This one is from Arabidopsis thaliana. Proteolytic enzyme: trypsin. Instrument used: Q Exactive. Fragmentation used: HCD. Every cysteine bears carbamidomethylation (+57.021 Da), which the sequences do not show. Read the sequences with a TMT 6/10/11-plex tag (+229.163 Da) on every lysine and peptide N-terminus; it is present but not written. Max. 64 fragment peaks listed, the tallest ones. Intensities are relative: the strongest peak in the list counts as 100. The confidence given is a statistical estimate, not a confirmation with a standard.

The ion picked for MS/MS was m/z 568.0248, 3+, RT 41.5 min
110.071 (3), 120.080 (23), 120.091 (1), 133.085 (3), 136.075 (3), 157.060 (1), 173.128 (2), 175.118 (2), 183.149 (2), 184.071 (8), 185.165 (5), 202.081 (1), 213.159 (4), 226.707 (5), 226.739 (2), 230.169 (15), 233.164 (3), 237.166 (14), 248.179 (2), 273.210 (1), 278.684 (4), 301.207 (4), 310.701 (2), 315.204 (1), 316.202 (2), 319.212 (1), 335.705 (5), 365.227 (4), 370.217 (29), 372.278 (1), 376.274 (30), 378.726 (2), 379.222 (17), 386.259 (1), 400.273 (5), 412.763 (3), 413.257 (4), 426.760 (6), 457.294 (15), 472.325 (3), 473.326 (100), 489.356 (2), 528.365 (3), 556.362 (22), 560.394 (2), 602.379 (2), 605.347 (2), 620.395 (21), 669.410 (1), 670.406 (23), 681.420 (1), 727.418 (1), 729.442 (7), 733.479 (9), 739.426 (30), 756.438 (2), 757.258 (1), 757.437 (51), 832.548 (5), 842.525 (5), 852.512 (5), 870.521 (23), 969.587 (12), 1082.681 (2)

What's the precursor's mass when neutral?
1701.053 Da, found by subtracting 1.00728 from the m/z and multiplying the difference by 3.

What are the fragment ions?
y1 +K = 376.274, y2 +P = 473.326, y2(2+) = 237.166, y3 +F = 620.395, y3(2+) = 310.701, y4 +L = 733.479, y5 +V = 832.548, b1 +A = 301.207, b2 +V = 400.273, b3 +G = 457.294, b4 +V = 556.362, b5 +N = 670.406, b6 +S = 757.437, b7 +I = 870.521, b8 +V = 969.587, b9 +L = 1082.681, y3-H2O = 602.379, b6-H2O = 739.426, b7-H2O = 852.512, a1 = 273.210, a2 = 372.278, a4 = 528.365, a6 = 729.442, a7 = 842.525, int. NS-H2O = 184.071, int. IV-CO = 185.165, int. NS = 202.081, int. IV = 213.159, imm. F = 120.080, whole tag = 230.169

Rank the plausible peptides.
{"AVGVNSIVLFPK": "99%"}